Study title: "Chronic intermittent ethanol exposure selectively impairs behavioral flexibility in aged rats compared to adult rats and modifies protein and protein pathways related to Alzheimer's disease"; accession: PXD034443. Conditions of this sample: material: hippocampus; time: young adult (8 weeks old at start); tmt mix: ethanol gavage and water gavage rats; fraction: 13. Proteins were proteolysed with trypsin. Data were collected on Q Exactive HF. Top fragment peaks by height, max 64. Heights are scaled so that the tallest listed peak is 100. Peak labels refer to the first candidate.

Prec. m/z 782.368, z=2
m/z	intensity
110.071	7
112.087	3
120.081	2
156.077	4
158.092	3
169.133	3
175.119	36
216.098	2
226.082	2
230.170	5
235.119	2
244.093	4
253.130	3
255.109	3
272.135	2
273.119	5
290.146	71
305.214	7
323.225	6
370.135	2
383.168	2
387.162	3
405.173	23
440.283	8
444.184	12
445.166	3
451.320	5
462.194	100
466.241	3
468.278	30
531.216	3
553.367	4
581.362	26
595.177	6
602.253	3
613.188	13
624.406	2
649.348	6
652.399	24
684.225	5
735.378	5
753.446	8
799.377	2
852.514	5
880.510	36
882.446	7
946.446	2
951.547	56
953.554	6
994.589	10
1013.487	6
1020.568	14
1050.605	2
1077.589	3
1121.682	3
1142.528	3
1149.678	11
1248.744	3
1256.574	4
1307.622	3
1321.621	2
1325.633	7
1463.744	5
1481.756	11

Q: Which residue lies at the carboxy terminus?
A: That is arginine (R).

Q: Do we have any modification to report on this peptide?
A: Yes. Reportable: a TMTpro tag on the N-terminus and trioxidation on C7.

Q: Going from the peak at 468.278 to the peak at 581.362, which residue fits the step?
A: The gap equals 113.084 and corresponds to leucine or isoleucine (L/I), which has a residue mass of 113.084.

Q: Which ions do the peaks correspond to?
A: immonium R-NH3 = 112.087, y1-NH3+ = 158.092, y1+ = 175.119, y2-H2O+ = 272.135, y2-NH3+ = 273.119, y2+ = 290.146, cleaved tag = 305.214, y3-H2O+ = 387.162, y3+ = 405.173, a1+ = 440.283, y4-H2O+ = 444.184, y4-NH3+ = 445.166, y4+ = 462.194, b1+ = 468.278, a2+ = 553.367, b2+ = 581.362, y5-H2O+ = 595.177, y5+ = 613.188, a3+ = 624.406, b3+ = 652.399, y6+ = 684.225, a5+ = 852.514, b5+ = 880.510, b6+ = 951.547, b9-H2O+ = 1256.574

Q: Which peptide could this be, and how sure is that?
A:
#1 [TMTpro]-YLAEVAC[Trioxidation]GDDR | 0.90

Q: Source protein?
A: 14-3-3 protein theta (Ywhaq, P68255), residues 128 to 138.

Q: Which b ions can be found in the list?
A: b1, b2, b3, b5 and b6.

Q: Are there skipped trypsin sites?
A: Zero.

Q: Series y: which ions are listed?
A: y1, y2, y3, y4, y5 and y6.